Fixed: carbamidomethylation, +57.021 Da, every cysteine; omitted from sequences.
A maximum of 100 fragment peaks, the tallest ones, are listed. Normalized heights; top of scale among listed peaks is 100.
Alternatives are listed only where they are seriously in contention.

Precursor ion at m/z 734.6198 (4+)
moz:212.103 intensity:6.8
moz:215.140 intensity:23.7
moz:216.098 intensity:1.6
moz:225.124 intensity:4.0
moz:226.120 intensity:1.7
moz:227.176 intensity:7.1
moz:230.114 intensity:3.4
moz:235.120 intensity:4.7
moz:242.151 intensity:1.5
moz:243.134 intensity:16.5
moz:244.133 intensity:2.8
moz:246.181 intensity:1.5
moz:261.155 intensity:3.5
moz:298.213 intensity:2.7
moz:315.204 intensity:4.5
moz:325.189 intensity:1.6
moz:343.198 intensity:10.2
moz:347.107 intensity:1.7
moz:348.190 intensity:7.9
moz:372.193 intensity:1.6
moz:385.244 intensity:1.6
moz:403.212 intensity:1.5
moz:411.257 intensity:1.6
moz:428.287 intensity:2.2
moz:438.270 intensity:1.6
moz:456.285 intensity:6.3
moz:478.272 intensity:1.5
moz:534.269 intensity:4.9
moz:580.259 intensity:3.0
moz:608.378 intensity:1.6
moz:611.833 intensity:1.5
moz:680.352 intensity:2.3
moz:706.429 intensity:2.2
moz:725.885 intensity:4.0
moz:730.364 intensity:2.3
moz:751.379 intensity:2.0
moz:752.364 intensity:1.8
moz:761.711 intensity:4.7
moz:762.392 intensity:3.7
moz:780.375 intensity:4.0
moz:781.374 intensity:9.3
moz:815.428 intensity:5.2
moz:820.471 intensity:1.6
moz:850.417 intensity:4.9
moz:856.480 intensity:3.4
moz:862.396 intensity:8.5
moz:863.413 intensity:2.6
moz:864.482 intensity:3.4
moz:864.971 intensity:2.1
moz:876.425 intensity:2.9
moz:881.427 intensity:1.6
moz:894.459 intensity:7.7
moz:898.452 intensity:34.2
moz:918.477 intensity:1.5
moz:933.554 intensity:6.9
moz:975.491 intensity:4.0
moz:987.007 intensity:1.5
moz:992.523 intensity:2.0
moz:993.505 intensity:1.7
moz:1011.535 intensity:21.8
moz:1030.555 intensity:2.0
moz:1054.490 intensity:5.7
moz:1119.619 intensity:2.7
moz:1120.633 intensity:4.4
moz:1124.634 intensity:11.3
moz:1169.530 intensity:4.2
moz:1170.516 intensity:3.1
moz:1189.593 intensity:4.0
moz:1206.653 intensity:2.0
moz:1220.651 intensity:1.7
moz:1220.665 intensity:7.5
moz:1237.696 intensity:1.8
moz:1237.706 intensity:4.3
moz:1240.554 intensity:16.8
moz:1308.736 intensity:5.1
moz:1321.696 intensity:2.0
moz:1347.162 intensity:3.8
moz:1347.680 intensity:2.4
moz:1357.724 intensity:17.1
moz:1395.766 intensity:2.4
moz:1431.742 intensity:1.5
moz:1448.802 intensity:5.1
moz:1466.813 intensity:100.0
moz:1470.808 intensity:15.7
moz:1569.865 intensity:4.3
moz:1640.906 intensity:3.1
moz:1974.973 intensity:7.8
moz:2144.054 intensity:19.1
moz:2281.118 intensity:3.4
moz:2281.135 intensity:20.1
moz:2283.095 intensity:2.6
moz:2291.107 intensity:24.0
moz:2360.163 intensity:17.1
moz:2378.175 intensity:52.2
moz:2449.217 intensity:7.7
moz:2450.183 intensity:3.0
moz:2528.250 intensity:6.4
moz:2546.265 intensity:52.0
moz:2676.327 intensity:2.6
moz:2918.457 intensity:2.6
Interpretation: ELFPAPHGDDESAVLHGLRPGTEYTVK
Reliability: high
Modifications: none
Molecular formula: C131H199N35O42
Monoisotopic mass: 2934.4512 Da
Error: -0.4 ppm
Intensity explained: 43%
Bond coverage: 14 of 26
Organism: Danio rerio
Assigned peaks: a2 215.140, b2-H2O 225.124, internal-PH 235.120, b2 243.134, y2 246.181, b3-H2O 372.193, internal-PAPH 403.212, parent-NH3++++ 730.364, y7-NH3 780.375, y16++ 864.482, y8 894.459, y25+++ 898.452, y22++ 1189.593, y11 1220.665, y25++ 1347.162, y12 1357.724, y13 1470.808, y14 1569.865, y15 1640.906, y20 2144.054, y21 2281.118, y22-H2O 2360.163, y22 2378.175, y23 2449.217, y24-H2O 2528.250, y24 2546.265, y25-NH3 2676.327

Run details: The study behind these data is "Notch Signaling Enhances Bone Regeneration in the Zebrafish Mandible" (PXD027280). Sample from Danio rerio. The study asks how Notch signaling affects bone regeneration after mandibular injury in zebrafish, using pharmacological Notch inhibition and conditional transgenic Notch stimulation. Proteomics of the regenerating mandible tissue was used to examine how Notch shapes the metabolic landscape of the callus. Sample conditions: material: regenerating mandible tissue. Proteins were cut into peptides with trypsin. Measured on Q Exactive HF. Processing: isotope clusters collapsed and converted to charge 1; other peaks left as measured.